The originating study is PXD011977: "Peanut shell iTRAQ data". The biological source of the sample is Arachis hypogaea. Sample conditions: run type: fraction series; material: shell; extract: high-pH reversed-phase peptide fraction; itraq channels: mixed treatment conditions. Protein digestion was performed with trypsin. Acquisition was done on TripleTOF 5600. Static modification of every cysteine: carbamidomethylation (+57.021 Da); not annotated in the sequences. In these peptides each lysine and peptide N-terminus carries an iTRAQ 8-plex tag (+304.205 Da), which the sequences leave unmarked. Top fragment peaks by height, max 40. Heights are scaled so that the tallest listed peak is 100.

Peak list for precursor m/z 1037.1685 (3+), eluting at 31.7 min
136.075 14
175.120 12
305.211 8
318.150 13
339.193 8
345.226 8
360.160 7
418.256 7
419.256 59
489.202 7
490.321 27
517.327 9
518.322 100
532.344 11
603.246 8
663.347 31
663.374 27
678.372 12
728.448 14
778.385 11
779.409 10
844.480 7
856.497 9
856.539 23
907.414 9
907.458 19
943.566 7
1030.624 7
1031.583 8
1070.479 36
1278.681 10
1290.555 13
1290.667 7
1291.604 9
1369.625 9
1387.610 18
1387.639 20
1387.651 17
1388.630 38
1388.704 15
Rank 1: NVPLQSSM(ox)TVTDEPGYYEDGNFGIR (confidence 0.99)
Modifications: oxidation on M8
Molecular formula: C128[13C]7H205N34[15N]O47S
Theoretical neutral mass: 3108.4653 Da
Share of listed intensity explained: 57%
Source protein: Xaa-Pro aminopeptidase P (Ahy_B05g079414, A0A444Z9S5)
Location: 573-597
Species: Arachis hypogaea
Residues the ladder does not order: P3-L4, Q5-S6, S7-T9, V10-E13, G15-Y16, G20-F22, G23-I24
Peak annotations:
136.075 14 immonium Y
175.120 12 y1
305.211 8 intact tag
318.150 13 n/a
339.193 8 n/a
345.226 8 y3
360.160 7 n/a
418.256 7 n/a
419.256 59 b1
489.202 7 n/a
490.321 27 a2
517.327 9 n/a
518.322 100 b2
532.344 11 n/a
603.246 8 n/a
663.347 31 y6
663.374 27 n/a
678.372 12 n/a
728.448 14 b4
778.385 11 y7
779.409 10 n/a
844.480 7 n/a
856.497 9 n/a
856.539 23 n/a
907.414 9 y8
907.458 19 n/a
943.566 7 b6
1030.624 7 n/a
1031.583 8 n/a
1070.479 36 y9
1278.681 10 b9
1290.555 13 y11
1290.667 7 n/a
1291.604 9 n/a
1369.625 9 y12-H2O
1387.610 18 n/a
1387.639 20 y12
1387.651 17 n/a
1388.630 38 n/a
1388.704 15 n/a